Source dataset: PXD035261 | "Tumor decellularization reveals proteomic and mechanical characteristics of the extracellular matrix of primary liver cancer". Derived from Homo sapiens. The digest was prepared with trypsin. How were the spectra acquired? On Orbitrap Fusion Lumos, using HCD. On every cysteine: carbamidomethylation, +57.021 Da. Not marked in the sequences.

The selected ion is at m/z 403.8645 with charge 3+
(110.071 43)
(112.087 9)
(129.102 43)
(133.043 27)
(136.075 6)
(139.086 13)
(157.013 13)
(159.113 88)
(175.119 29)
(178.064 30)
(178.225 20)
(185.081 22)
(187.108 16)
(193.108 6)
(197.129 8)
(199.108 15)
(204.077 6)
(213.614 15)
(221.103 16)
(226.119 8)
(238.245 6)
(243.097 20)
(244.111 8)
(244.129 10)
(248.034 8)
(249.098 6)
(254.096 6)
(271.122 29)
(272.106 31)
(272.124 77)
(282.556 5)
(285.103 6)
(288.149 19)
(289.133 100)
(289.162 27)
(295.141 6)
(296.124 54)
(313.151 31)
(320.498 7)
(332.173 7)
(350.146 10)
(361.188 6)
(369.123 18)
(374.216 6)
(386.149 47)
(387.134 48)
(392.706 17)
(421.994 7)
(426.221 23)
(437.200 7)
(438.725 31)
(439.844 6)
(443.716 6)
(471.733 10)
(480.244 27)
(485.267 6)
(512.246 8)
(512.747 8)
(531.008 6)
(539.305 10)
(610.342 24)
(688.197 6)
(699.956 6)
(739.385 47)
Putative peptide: SVM(ox)HEALHNR (prob. 0.99)
Chemical formula: C49H80N18O16S
Mass error: -0.3 ppm
Source protein: Immunoglobulin heavy constant gamma 3 (IGHG3, P01860)
Residues: 356-365
Organism: Homo sapiens
Precursor neutral mass: 1208.572 Da
Specificity: one end was not made by the enzyme
Annotation:
110.071: imm H
112.087: imm R-NH3
159.113: a2
175.119: y1
187.108: b2
213.614: y3²⁺
289.162: y2
361.188: y6-H2O²⁺
426.221: y3
438.725: y7²⁺
480.244: y8-CH4SO²⁺
512.246: y8²⁺
512.747: y8²⁺ isotope
539.305: y4
610.342: y5
739.385: y6